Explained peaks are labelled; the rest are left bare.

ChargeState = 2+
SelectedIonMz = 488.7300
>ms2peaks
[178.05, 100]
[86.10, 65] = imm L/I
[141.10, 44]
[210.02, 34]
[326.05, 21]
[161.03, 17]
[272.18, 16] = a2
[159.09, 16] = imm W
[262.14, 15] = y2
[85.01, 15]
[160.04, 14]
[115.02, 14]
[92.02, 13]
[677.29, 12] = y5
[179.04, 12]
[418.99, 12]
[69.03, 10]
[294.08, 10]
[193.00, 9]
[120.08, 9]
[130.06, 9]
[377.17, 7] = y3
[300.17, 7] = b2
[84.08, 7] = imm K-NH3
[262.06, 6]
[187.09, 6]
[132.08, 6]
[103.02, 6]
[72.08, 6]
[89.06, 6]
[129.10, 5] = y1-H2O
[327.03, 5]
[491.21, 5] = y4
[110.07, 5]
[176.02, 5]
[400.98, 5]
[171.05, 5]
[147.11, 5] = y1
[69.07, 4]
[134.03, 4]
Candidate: IWWNDDK
Conf.: good
Runners-up: none close
Formula: C46H61N11O13 | Calculated mass: 975.4450 Da | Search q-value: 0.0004 | Residues whose order the peaks leave open: I1-W2

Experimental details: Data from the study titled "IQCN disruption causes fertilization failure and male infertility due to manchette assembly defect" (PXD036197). The origin of the sample is Mus musculus. Conditions of this sample: strain: C57BL/6J; material: testis; time: 8 weeks of age; extract: calmodulin immunoprecipitation eluate. Enzyme: trypsin. The instrument used was Q Exactive HF. Fragment m/z values are singly charged equivalents where a charge could be assigned, and as recorded otherwise.